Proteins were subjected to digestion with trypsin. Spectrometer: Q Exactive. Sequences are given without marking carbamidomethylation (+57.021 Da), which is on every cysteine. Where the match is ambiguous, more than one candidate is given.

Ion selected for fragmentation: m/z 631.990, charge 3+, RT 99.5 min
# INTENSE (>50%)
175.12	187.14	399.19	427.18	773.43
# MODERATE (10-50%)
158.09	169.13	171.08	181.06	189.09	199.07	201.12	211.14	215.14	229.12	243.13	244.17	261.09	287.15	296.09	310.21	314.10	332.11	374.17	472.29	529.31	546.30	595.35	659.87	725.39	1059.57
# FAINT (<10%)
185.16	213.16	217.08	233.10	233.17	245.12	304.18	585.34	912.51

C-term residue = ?
Arginine, written R.

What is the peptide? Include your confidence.
ESDLMELFRPFGPISR
P(correct): 99%

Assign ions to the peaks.
158.09 [y1-NH3]; 175.12 [y1]; 189.09 [a2]; 199.07 [b2-H2O]; 201.12 [internal-IS]; 211.14 [internal-PI]; 215.14 [internal-EL-CO]; 217.08 [b2]; 229.12 [internal-DL]; 233.10 [internal-ME-CO]; 243.13 [internal-EL]; 245.12 [y2-NH3]; 261.09 [internal-ME]; 304.18 [internal-FR]; 314.10 [b3-H2O]; 332.11 [b3]; 374.17 [internal-LME]; 427.18 [b4-H2O]; 472.29 [y4]; 529.31 [y5]; 546.30 [internal-ELFR]; 595.35 [y10²⁺]; 659.87 [y11²⁺]; 725.39 [y12²⁺]; 773.43 [y7]; 912.51 [y8-NH3]; 1059.57 [y9-NH3]

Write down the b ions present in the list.
b2 and b3.

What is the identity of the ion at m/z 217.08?
mz=217.08; ion=b2; description=the first 2 residues (ES), charge 1+

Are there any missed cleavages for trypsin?
It has none.

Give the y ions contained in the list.
y1, y4, y5, y7, y10, y11 and y12.